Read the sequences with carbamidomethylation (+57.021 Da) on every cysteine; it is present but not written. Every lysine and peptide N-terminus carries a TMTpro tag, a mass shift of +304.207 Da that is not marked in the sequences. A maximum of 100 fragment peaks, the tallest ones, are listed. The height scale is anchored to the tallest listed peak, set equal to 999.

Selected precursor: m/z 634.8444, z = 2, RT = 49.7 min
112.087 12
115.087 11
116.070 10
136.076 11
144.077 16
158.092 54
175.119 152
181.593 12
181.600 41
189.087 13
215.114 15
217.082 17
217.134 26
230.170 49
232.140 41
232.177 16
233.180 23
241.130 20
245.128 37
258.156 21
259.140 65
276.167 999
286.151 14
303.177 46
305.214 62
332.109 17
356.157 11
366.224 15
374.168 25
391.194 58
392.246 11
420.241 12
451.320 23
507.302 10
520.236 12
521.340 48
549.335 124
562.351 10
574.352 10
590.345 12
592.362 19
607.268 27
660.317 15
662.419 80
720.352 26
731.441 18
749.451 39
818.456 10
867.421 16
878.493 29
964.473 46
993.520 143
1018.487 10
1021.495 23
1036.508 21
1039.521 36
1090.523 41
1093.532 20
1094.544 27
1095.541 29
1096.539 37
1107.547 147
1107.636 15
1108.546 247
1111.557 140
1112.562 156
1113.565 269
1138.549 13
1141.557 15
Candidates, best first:
1. PFLSEDTR (confidence 0.99)
PTMs: only the fixed ones
Chemical formula: C50[13C]7H90N12[15N]2O18
Monoisotopic mass: 1267.6733 Da
Precursor error: +0.7 ppm
Explained intensity: 53%
Bond coverage: 7 of 7
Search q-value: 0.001
Observed mass: 1267.674 Da
Stretches of unproven order: none
Peak assignments: y1+ = 175.119, y2+ = 276.167, y3+ = 391.194, y4+ = 520.236, y5+ = 607.268, y6+ = 720.352, y7+ = 867.421, b2+ = 549.335, b3+ = 662.419, b4+ = 749.451, b5+ = 878.493, b6+ = 993.520, y1-NH3+ = 158.092, y2-H2O+ = 258.156, y2-NH3+ = 259.140, y3-NH3+ = 374.168, b4-H2O+ = 731.441, a2+ = 521.340, int(SE-CO) = 189.087, int(SE) = 217.082, int(SED) = 332.109, R-NH3 immonium = 112.087, cleaved tag = 305.214

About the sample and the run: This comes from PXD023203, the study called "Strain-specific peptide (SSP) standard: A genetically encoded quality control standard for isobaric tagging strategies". The sample is from Mus musculus. Recorded for this sample: material: liver; mixed channels: liver from 8 mouse strains (129S1/SvImJ, A/J, C57BL/6J, CAST/EiJ, NOD/ShiLtJ, NZO/HlLtJ, PWK/PhJ, WSB/EiJ). Digest: trypsin. Instrument and fragmentation method: Orbitrap Eclipse, HCD.